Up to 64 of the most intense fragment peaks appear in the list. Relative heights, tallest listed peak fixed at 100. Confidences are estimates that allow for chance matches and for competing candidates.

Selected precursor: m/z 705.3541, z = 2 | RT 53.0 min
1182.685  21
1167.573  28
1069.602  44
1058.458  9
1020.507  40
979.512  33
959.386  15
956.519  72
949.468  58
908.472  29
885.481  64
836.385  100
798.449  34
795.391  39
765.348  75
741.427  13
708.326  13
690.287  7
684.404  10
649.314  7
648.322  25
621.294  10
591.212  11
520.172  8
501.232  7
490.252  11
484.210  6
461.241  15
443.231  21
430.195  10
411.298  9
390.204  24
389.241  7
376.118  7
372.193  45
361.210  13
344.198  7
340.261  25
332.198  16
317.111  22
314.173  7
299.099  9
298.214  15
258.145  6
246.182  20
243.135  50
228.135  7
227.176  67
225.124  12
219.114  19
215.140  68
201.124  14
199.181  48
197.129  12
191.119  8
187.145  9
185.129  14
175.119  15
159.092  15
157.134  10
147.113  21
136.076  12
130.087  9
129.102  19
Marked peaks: 147.113: y1 +K, 246.182: y2 +V, 361.210: y3 +D, 490.252: y4 +E, 621.294: y5 +M, 708.326: y6 +S, 765.348: y7 +G, 836.385: y8 +A, 949.468: y9 +L, 1020.507: y10 +A, 1167.573: y11 +F, 243.135: b2 +EL, 390.204: b3 +F, 461.241: b4 +A, 129.102: y1-H2O, 130.087: y1-NH3, 225.124: b2-H2O, 372.193: b3-H2O, 443.231: b4-H2O, 215.140: a2, 157.134: AL-CO internal, 185.129: AL internal, 191.119: FA-CO internal, 219.114: FA internal, 332.198: LFA internal, 376.118: MED internal
First choice: ELFALAGSMEDVK (0.99)
Modified residues: none | Molecular formula: C62H100N14O21S | Theoretical neutral mass: 1408.6908 Da | Precursor mass error: +2.0 ppm | Intensity explained: 49% | Cleavages seen: 11 of 12 | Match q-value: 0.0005
Probably mixed in: DSNLALFGSDLEK, charge 2, m/z 704.85; its peaks: 317.111: b3, 389.241: y3, 430.195: b4, 501.232: b5, 648.322: y6, 795.391: y7, 908.472: y8, 979.512: y9

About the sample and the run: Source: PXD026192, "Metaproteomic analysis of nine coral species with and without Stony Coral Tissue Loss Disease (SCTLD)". The sample: organism: Pseudodiploria clivosa; material: coral nubbin (tissue with skeleton). Digestion of the proteins employed trypsin. Note that the instrument was Orbitrap Fusion Lumos.